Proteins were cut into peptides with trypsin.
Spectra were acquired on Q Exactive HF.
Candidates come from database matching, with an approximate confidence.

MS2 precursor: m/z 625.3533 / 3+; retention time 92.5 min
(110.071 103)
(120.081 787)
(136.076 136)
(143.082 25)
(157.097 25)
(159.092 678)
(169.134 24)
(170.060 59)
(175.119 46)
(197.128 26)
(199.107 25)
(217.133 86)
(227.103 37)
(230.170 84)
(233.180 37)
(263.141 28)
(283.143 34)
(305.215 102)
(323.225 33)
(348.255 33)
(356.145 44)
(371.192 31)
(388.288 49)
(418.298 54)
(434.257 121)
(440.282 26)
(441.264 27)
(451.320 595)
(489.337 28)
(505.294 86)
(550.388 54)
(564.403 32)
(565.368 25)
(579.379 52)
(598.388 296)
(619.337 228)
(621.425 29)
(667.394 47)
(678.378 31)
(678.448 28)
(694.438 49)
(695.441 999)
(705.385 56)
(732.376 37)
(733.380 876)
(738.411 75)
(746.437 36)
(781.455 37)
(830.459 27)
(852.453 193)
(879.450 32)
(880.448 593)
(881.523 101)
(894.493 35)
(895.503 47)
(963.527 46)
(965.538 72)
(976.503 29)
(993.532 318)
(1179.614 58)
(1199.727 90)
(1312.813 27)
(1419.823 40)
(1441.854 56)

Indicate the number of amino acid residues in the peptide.
Residue count: 10.

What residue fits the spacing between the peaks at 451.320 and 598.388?
Gap: 147.068 | Match: phenylalanine (F) | Residue mass: 147.068

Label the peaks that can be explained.
y1+ 451.320
y2+ 598.388
y3+ 695.441
y4+ 881.523
y4++ 441.264
b1+ 434.257
b2+ 505.294
b3+ 619.337
b4+ 733.380
b5+ 880.448
b6+ 993.532
b7+ 1179.614
b6-NH3+ 976.503
a4+ 705.385
a5+ 852.453
a6+ 965.538
imm F 120.081
imm W 159.092
whole tag 305.215

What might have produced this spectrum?
1. (+304.21)-EANNFLWPFK(+304.21) | 99%

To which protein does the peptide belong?
Large ribosomal subunit protein uL30 (Rpl7, P05426), residues 215 to 224; it is shared, with other genes numbering 3.

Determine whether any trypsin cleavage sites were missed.
None were missed.

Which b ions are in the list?
b1, b2, b3, b4, b5, b6 and b7.